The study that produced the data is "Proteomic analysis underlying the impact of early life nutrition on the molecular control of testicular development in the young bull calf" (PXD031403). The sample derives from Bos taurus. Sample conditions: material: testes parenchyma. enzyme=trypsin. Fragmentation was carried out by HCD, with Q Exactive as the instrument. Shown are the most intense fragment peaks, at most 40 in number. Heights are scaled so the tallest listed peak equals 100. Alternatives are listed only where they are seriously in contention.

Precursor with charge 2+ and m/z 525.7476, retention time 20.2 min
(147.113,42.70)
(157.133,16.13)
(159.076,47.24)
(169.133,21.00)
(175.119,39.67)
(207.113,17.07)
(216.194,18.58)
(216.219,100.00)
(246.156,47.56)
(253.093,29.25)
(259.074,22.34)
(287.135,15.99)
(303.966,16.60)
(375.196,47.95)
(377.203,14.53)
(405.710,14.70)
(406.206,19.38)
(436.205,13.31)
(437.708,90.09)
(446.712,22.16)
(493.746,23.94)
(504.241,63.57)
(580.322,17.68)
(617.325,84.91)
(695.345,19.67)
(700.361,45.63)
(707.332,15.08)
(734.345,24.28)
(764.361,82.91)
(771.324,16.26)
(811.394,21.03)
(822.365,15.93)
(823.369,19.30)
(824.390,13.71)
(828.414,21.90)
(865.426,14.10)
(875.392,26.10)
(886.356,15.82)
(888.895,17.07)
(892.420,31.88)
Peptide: SAQM[Oxidation]LEEAR
P(correct): 99%
Not ruled out: n/a
Mods: oxidation on M4
Calculated monoisotopic mass: 1049.4812 Da
Precursor error: -0.5 ppm
Explained intensity: 54%
From protein: ELKS/RAB6-interacting/CAST family member 1 (ERC1, A0A3Q1NKD1)
Protein positions: 811-819
Organism: Bos taurus
Residues the ladder does not order: S1-A2
Assigned peaks:
159.076  b2+
175.119  y1+
246.156  y2+
287.135  b3+
375.196  y3+
437.708  y7-H2O++
446.712  y7++
493.746  parent-CH4SO++
504.241  y4+
617.325  y5+
700.361  y6-CH4SO+
764.361  y6+
875.392  y7-NH3+
892.420  y7+